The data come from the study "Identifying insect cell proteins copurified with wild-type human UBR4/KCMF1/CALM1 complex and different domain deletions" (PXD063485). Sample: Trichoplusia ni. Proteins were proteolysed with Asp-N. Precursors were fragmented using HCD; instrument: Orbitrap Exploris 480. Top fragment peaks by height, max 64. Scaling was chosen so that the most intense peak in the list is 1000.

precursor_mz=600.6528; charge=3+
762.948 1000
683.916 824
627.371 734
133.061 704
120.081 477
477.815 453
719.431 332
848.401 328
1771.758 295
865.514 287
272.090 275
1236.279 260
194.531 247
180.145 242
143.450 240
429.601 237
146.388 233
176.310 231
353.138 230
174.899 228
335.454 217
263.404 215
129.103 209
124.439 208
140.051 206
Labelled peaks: 477.815 [y9++] | 627.371 [y12++] | 683.916 [y13++] | 719.431 [y14++] | 762.948 [y15++]
Call: DC[Carbamidomethyl]SALSPDAIARLLRAA (fairly confident, 90%)
Theoretical neutral mass: 1798.9360 Da
Mass error: +0.3 ppm
Intensity explained: 38%
Bonds covered: 5 of 16
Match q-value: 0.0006